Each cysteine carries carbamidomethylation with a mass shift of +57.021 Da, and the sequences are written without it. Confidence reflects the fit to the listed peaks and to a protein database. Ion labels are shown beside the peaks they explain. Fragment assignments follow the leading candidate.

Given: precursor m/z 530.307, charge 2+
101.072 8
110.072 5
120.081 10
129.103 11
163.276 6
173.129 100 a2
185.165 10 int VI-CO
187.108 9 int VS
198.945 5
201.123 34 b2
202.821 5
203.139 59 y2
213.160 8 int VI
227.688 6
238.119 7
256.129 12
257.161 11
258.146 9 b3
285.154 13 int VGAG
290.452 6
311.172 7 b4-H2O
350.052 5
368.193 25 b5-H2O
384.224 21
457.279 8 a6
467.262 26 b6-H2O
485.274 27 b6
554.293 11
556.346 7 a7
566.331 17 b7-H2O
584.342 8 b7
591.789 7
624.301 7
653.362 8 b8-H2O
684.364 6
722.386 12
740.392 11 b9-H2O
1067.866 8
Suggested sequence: TVGAGVVSSVIA
ID confidence: 0.90
Modifications: none
Calculated monoisotopic mass: 1058.5972 Da
Explained intensity: 69%
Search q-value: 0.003
Order not shown by the fragments: T1-V2, A4-V6, S8-V10, I11-A12

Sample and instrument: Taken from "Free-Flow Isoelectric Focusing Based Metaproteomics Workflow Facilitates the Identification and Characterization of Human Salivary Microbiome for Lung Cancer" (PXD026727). Protease for the digest: trypsin. Note that the data were acquired on Q Exactive Plus with HCD fragmentation.